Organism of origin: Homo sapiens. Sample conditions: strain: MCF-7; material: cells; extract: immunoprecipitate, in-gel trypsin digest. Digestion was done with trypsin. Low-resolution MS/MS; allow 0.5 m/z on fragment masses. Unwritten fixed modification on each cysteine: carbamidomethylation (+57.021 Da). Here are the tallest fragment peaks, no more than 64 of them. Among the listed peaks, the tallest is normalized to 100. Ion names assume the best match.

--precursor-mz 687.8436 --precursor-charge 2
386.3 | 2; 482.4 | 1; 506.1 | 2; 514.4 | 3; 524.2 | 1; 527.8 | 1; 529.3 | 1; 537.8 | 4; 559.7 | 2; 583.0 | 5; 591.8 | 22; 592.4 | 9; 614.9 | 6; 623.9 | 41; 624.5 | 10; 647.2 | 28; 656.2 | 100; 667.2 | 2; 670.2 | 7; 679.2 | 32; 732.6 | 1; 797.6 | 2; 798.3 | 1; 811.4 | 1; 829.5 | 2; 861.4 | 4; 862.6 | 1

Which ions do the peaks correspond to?
514.4 is y5 | 829.5 is y8 | 861.4 is b7 | 679.2 is prec-18^2 | 862.6 is b7 iso1

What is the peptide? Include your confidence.
ELM[Oxidation]RGEEGRPGK (confidence 0.99)

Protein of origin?
Chromodomain-helicase-DNA-binding protein 4 (CHD4, Q14839), residues 676 to 687.

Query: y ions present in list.
y5 and y8.